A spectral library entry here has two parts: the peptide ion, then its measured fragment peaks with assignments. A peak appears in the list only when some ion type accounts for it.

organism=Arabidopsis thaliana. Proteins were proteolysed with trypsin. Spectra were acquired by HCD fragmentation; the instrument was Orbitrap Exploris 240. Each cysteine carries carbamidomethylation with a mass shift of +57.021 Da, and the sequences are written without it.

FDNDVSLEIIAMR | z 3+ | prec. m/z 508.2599
120.081   999 imm. F
121.086   38 imm. F isotope
158.094   26 y1-NH3+
173.129   51 internal SL-CO
175.119   180 y1+
183.113   26 internal SL-H2O
187.108   34 internal VS
201.124   46 internal SL
230.079   30 internal DN
245.645   35 y4++
289.131   41 y2-NH3+
306.161   51 y2+
377.199   219 y3+
490.281   233 y4+
492.174   83 b4+
603.367   165 y5+
714.402   46 y6-H2O+
732.413   107 y6+
Estimated confidence: 0.99

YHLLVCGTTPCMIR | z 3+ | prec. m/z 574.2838
110.072   172 imm. H
133.043   255 imm. C(cam)
136.076   315 imm. Y
158.094   74 y1-NH3+
175.120   299 y1+
288.205   74 y2+
301.131   393 b2+
338.669   333 y5++
414.216   259 b3+
527.300   178 b4+
579.273   162 y4+
626.370   218 b5+
676.329   999 y5+
777.378   132 y6+
843.417   87 b7+
926.461   77 b8-H2O+
935.458   136 y8+
Estimated confidence: 0.99

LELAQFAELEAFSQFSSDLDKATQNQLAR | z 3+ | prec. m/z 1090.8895
120.081   176 imm. F
175.119   199 y1+
185.129   123 internal LA
200.104   145 internal AQ
215.140   341 a2+
243.135   999 b2+
246.157   76 y2+
313.188   230 internal LAQ
314.171   130 internal ELA
347.172   69 internal AQF
356.220   374 b3+
427.257   186 b4+
442.228   104 internal ELAQ
461.241   83 internal FAEL
487.299   126 y4+
555.317   108 b5+
601.347   73 y5+
702.383   99 b6+
729.398   72 y6+
773.418   62 b7+
830.452   190 y7+
847.435   79 y15++
901.492   153 y8+
902.473   199 b8+
954.977   167 y17++
1028.512   279 y18++
1064.038   252 y19++
1120.037   79 y20-NH3++
1128.561   287 y20++
1144.580   109 b10+
1185.094   237 y21++
1185.598   382 b21++
1241.116   98 y22-NH3++
1249.620   274 y22++
1257.689   127 y11+
1276.632   66 y23-NH3++
1285.136   324 y23++
1285.634   668 y23++ isotope
1350.169   99 y24-NH3++
1358.671   296 y24++
1359.170   551 y24++ isotope
1414.188   129 y25-NH3++
1422.696   124 y25++
1423.199   288 y25++ isotope
1458.224   114 y26++
1546.784   97 y14+
Estimated confidence: 0.99

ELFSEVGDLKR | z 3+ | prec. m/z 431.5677
120.081   999 imm. F
158.094   55 y1-NH3+
175.120   473 y1+
176.121   73 y1+ isotope
215.139   138 a2+
243.136   54 b2+
399.728   54 y7-H2O++
452.247   94 y8++
588.346   132 y5+
687.420   107 y6+
816.462   55 y7+
Estimated confidence: 0.98

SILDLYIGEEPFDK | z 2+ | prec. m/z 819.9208
120.081   163 imm. F
129.102   81 y1-H2O+
130.087   36 y1-NH3+
136.076   157 imm. Y
147.113   84 y1+
173.129   999 a2+
201.124   623 b2+
217.136   40 internal PF-CO
229.119   89 internal LD
245.130   39 internal PF
262.140   91 y2+
296.199   42 b3-H2O+
314.209   77 b3+
342.206   132 internal ILD
360.156   121 internal PFD
392.182   59 y3-NH3+
409.208   45 y3+
411.225   180 b4-H2O+
429.237   227 b4+
488.252   56 y4-H2O+
505.270   68 internal LDLY
506.261   636 y4+
514.321   44 a5+
524.312   75 b5-H2O+
542.325   58 b5+
617.295   87 y5-H2O+
635.305   107 y5+
687.374   33 b6-H2O+
705.381   56 b6+
764.341   51 y6+
934.454   353 y8+
1097.516   327 y9+
1210.599   89 y10+
1325.626   137 y11+
1438.725   80 y12+
Estimated confidence: 0.99